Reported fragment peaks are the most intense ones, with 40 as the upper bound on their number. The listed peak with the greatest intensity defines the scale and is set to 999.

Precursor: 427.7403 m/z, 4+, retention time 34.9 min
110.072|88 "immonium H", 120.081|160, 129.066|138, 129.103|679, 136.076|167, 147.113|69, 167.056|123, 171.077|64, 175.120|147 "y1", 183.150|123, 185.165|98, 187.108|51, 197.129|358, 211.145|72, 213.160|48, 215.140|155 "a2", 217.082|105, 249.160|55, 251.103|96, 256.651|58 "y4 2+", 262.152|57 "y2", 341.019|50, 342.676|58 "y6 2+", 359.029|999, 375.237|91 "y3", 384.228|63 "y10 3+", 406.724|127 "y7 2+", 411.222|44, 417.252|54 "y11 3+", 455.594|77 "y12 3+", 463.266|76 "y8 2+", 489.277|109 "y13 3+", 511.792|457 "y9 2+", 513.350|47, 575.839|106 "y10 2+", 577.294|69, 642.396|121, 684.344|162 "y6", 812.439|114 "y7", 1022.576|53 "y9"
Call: EITDVKPLKGDHLSR (prob. 0.99)
Modified residues: none; Chemical formula: C74H126N22O24; Theoretical neutral mass: 1706.9315 Da; Error: +0.3 ppm; Bonds covered: 12 of 14; Protein's organism: Homo sapiens; Precursor neutral mass: 1706.932 Da; Order not shown by the fragments: E1-I2, G10-D11

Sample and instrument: Source organism: Homo sapiens. Recorded for this sample: material: bladder tissue; method: LC-MS/MS, Q Exactive HF. The technique used to fragment the peptides was HCD.